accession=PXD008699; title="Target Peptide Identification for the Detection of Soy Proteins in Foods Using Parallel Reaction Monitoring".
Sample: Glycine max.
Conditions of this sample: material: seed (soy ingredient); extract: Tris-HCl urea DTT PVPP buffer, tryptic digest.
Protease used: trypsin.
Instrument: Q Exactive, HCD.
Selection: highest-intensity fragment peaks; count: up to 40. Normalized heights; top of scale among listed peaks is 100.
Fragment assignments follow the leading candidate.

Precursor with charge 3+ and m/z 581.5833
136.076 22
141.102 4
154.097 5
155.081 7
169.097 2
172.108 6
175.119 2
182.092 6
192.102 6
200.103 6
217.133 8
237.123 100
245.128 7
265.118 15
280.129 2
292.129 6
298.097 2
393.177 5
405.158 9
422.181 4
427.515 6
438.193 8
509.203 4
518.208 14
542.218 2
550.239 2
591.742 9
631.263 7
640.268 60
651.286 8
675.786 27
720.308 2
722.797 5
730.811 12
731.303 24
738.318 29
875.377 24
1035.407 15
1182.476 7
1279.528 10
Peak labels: 175.119 [y1], 422.181 [y3], 550.239 [y4], 651.286 [y5], 738.318 [y6], 875.377 [y7], 438.193 [y7^2+], 1035.407 [y8], 518.208 [y8^2+], 1182.476 [y9], 591.742 [y9^2+], 1279.528 [y10], 640.268 [y10^2+], 675.786 [y11^2+], 265.118 [b2], 393.177 [b3], 405.158 [y3-17], 720.308 [y6-18], 509.203 [y8-18^2+], 631.263 [y10-18^2+], 730.811 [y12-18^2+], 731.303 [y12-17^2+], 237.123 [a2], 141.102 [internal AP-28], 169.097 [internal AP], 172.108 [internal QA-28], 200.103 [internal QA], 217.133 [internal PF-28], 245.128 [internal PF], 292.129 [internal YQ], 298.097 [internal C(+57.02)H], 542.218 [internal PFC(+57.02)H], 136.076 [imm. Y]
Candidate: TYQAPFC(+57.02)HSTQC(+57.02)SR [confident]
Elemental formula: C72H107N23O24S2; Precursor mass error: -1.1 ppm; Intensity explained: 93%; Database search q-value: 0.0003